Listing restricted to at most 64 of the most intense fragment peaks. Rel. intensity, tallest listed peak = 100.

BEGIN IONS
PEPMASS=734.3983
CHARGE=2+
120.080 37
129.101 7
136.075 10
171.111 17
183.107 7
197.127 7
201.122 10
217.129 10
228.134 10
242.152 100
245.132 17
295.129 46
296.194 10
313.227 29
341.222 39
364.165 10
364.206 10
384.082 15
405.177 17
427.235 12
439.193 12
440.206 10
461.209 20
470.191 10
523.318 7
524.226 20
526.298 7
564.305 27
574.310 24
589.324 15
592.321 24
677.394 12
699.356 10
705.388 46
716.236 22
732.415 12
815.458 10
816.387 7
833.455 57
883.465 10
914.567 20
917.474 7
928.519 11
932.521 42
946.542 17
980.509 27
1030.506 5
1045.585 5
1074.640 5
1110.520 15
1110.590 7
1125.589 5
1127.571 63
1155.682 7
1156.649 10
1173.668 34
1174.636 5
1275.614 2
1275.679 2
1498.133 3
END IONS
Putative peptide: LGAVPFFSLLQFE
How sure: 99%
Theoretical neutral mass: 1466.7810 Da
Share of listed intensity explained: 43%
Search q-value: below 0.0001
Observed mass: 1466.782 Da
Order taken from the database: L1-G2, S8-L9, L10-Q11, F12-E13
Explained peaks:
295.129  y2
883.465  y7
1030.506  y8
1127.571  y9
171.111  b2
242.152  b3
341.222  b4
732.415  b7
932.521  b9
1173.668  b11
405.177  y3-H2O
1156.649  b11-NH3
197.127  int(VP)
201.122  int(SL)
228.134  int(GAV)
120.080  immonium F

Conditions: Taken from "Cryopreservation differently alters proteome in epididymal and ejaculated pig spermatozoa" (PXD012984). Taxon: Sus scrofa domesticus. Recorded for this sample: material: spermatozoa. Protease used: trypsin. Measured on TripleTOF 5600.